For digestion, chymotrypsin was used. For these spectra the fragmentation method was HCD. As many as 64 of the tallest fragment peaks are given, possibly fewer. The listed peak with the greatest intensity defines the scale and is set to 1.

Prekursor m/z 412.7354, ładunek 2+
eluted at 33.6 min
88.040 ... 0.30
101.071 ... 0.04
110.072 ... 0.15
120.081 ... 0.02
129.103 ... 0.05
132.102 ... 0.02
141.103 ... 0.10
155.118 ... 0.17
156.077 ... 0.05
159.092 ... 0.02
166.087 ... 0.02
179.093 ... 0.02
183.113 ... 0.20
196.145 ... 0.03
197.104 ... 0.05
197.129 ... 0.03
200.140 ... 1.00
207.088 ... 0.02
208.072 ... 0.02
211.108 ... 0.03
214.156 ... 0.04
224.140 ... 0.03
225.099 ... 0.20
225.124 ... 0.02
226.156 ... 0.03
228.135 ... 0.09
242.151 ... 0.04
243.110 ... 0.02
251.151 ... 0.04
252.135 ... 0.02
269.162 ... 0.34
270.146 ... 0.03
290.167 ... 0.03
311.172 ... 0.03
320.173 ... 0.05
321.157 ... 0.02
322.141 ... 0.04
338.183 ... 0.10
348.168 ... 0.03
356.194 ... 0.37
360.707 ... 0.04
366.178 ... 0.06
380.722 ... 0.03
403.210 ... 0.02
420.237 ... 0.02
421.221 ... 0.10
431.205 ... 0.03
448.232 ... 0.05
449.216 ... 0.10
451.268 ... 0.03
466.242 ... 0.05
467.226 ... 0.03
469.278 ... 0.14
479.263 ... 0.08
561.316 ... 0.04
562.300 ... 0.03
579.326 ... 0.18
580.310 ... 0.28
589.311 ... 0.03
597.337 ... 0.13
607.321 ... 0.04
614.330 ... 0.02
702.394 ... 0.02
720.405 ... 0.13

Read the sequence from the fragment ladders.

The 2+ precursor ion, m/z 412.7354, has neutral mass 823.456 Da.

y ladder (C-terminus first), start = water + proton (19.018):
y1 132.102: +113.084 = L/I
y2 269.162: +137.060 = H
y ion 597.337: +328.175 = residues left unassigned
Remaining mass between the last y ion and MH+: 227.13 = a gap that may be A + R, or L/I + N, or Q + V (this step gives no order)

With a proton (1.007) as the starting point, the b ladder from the N-terminus reads:
b2 228.135: +227.128 = a gap that may be A + R, or L/I + N, or Q + V (this step gives no order)
b3 356.194: +128.059 = Q
b4 469.278: +113.084 = L/I
How far from the last b ion to MH+ minus water? 337.17 = residues left unassigned

Joining the ladders at b 469.278 and y 269.162: 87.03 = S

These steps get as far as [227.128 Da]QLSHL, leaving the gaps open. Each L may be isoleucine.

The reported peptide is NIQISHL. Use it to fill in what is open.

The gap of 227.128 is NI, calculated 227.127.
The peptide's calculated mass is 823.455 Da.

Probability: 99%
Explained peaks:
- 101.071: imm Q
- 110.072: imm H
- 132.102: y(1)
- 197.104: internal SH-CO
- 200.140: a(2)
- 207.088: internal SH-H2O
- 211.108: b(2)-NH3
- 214.156: internal IQ-CO
- 225.099: internal SH
- 228.135: b(2)
- 242.151: internal IQ
- 251.151: y(2)-H2O
- 269.162: y(2)
- 290.167: y(5)-H2O++
- 338.183: b(3)-H2O
- 356.194: b(3)
- 451.268: b(4)-H2O
- 466.242: internal QISH
- 469.278: b(4)
- 579.326: y(5)-H2O
- 580.310: y(5)-NH3
- 597.337: y(5)